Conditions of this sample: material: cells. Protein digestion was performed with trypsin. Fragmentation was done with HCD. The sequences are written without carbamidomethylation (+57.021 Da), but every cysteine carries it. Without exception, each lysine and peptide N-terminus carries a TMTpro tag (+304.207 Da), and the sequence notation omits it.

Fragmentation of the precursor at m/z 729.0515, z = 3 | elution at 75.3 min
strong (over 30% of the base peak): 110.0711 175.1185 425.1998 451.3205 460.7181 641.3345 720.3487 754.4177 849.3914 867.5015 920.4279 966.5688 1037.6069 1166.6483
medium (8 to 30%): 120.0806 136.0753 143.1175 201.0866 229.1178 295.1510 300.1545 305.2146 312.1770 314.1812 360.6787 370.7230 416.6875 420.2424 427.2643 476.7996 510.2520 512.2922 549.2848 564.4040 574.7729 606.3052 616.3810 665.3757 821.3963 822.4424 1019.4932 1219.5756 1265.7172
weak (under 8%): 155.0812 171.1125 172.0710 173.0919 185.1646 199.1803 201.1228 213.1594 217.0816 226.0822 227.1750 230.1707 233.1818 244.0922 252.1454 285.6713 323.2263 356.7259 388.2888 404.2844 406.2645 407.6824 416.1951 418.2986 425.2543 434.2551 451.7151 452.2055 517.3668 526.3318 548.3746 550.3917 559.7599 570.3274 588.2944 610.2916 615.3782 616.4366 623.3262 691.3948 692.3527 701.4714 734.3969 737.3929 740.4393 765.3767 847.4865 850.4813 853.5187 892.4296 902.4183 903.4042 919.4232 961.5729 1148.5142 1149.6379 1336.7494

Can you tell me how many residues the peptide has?
A total of 17 residues.

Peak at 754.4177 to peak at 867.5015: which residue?
The spacing of 113.0838 matches leucine or isoleucine (L/I), whose residue mass is 113.0841.

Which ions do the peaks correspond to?
175.12 y1 +R | 312.18 y2 +H | 512.29 y4 +SI | 641.33 y5 +E | 754.42 y6 +L | 867.50 y7 +L | 434.26 y7^2+ | 966.57 y8 +V | 1037.61 y9 +A | 1166.65 y10 +E | 1265.72 y11 +V | 1336.75 y12 +A | 420.24 b1 +D | 549.28 b2 +E | 606.31 b3 +G | 720.35 b4 +N | 849.39 b5 +E | 920.43 b6 +A | 1019.49 b7 +V | 1219.58 b9 +EA | 295.15 y2-17 | 623.33 y5-18 | 737.39 y6-17 | 850.48 y7-17 | 588.29 b3-18 | 902.42 b6-18 | 903.40 b6-17 | 692.35 a4 | 821.40 a5 | 892.43 a6 | 143.12 int. AV-28 | 171.11 int. AV | 172.07 int. GN | 173.09 int. EA-28 | 185.16 int. VL-28 | 199.18 int. LL-28 | 201.09 int. EA | 201.12 int. SI | 213.16 int. VL | 217.08 int. ES | 226.08 int. NE-18 | 227.18 int. LL | 229.12 int. VE | 244.09 int. NE | 300.15 int. EAV | 110.07 immonium H | 305.21 intact tag

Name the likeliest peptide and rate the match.
DEGNEAVEAVLLESIHR, probability 99%